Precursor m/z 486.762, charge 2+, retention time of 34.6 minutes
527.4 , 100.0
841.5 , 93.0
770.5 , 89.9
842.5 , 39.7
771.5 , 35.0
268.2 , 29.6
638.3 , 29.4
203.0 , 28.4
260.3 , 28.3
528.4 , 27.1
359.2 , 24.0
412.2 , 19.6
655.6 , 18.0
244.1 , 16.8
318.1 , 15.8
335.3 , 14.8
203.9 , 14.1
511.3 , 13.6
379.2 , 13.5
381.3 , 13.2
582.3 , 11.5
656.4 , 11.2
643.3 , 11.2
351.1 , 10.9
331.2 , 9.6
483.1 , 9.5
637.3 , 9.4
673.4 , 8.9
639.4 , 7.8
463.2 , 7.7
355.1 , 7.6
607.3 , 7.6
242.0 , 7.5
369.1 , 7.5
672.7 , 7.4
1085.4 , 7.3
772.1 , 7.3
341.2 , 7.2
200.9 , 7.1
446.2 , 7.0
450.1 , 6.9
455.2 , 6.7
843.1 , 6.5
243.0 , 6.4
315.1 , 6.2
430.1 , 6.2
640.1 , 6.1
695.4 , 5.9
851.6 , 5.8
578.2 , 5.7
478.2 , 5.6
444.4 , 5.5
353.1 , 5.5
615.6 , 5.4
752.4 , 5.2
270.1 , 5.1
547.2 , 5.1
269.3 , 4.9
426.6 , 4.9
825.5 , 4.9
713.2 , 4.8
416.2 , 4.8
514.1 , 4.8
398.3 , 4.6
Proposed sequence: MADQPAVLK (very high, 99%)
Chemical formula: C42H73N11O13S
Calculated monoisotopic mass: 971.5110 Da
Bond coverage: 6 of 8
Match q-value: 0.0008
Termini: one end was not made by the enzyme
Order not shown by the fragments: P5-A6, L8-K9
Assigned peaks:
527.4 , 100.0 y_5
841.5 , 93.0 y_8
770.5 , 89.9 y_7
842.5 , 39.7 y_8 isotope
771.5 , 35.0 y_7 isotope
268.2 , 29.6 ?
638.3 , 29.4 ?
203.0 , 28.4 b_2
260.3 , 28.3 y_2
528.4 , 27.1 y_5 isotope
359.2 , 24.0 y_3
412.2 , 19.6 y_8-H2O++ or y_4-H2O
655.6 , 18.0 y_6
244.1 , 16.8 ?
318.1 , 15.8 b_3
335.3 , 14.8 ?
203.9 , 14.1 ?
511.3 , 13.6 ?
379.2 , 13.5 ?
381.3 , 13.2 ?
582.3 , 11.5 ?
656.4 , 11.2 ?
643.3 , 11.2 ?
351.1 , 10.9 ?
331.2 , 9.6 ?
483.1 , 9.5 ?
637.3 , 9.4 ?
673.4 , 8.9 ?
639.4 , 7.8 ?
463.2 , 7.7 ?
355.1 , 7.6 ?
607.3 , 7.6 ?
242.0 , 7.5 ?
369.1 , 7.5 ?
672.7 , 7.4 ?
1085.4 , 7.3 ?
772.1 , 7.3 ?
341.2 , 7.2 y_3-H2O
200.9 , 7.1 ?
446.2 , 7.0 b_4
450.1 , 6.9 ?
455.2 , 6.7 ?
843.1 , 6.5 ?
243.0 , 6.4 ?
315.1 , 6.2 ?
430.1 , 6.2 ?
640.1 , 6.1 ?
695.4 , 5.9 b_7-H2O
851.6 , 5.8 ?
578.2 , 5.7 ?
478.2 , 5.6 ?
444.4 , 5.5 ?
353.1 , 5.5 ?
615.6 , 5.4 ?
752.4 , 5.2 y_7-H2O
270.1 , 5.1 ?
547.2 , 5.1 ?
269.3 , 4.9 ?
426.6 , 4.9 ?
825.5 , 4.9 ?
713.2 , 4.8 b_7
416.2 , 4.8 ?
514.1 , 4.8 ?
398.3 , 4.6 ?

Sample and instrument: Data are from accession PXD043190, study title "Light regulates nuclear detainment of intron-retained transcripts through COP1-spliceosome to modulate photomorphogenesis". Sample: Arabidopsis thaliana. Sample details: genotype: DCS5 overexpression (YFP tag); treatment: immunoprecipitation bait DCS5 (YFP tag). Proteins were subjected to digestion with trypsin. Instrument: Orbitrap Fusion, HCD. The fragment scans are low resolution (about ±0.5 m/z).